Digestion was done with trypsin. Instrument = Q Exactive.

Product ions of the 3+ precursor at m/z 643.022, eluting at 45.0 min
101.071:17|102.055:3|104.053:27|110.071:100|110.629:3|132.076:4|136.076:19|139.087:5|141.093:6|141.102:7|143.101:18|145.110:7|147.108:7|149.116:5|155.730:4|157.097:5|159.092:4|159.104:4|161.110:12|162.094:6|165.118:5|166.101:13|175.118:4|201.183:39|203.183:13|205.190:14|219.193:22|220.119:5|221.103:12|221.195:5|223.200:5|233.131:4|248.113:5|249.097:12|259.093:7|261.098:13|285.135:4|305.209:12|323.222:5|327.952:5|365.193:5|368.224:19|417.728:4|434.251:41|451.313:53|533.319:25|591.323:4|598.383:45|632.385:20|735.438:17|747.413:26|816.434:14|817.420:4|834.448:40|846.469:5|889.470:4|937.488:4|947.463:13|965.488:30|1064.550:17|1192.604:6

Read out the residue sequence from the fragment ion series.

Precursor at m/z 643.022 and 3+, hence neutral mass 1926.044 Da.

y ladder (C-terminus first), start = water + proton (19.018):
y1 451.313: +432.295 = K(+304.21)
y2 598.383: +147.070 = F
y3 735.438: +137.055 = H
MH+ exceeds the last y ion by 1191.61, corresponding to a gap, not read here

b series, reading in from the N-terminus, initial value a proton (1.007):
b1 434.251: +433.244 = E with the terminal +304.21
b2 533.319: +99.068 = V
b3 632.385: +99.066 = V
b4 747.413: +115.028 = D
b5 834.448: +87.035 = S
b6 965.488: +131.040 = M
b7 1064.550: +99.062 = V
b8 1192.604: +128.054 = Q
Taking water and the last b ion from MH+ leaves 716.44 = a gap, not read here

The peptide matched here is [+304.2054]-EVVDSMVQHFK[+304.2054]; its mass is calculated as 1926.049 Da.

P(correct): 0.99
Peak assignments:
ion	m/z
imm. Q	101.071
imm. E	102.055
imm. M	104.053
imm. H	110.071
intact tag	305.209
int VQH	365.193
y3++	368.224
b1	434.251
y1	451.313
b2	533.319
y2	598.383
b3	632.385
y3	735.438
b4	747.413
b5-H2O	816.434
b5	834.448
y4-NH3	846.469
a6	937.488
b6-H2O	947.463
b6	965.488
b7	1064.550
b8	1192.604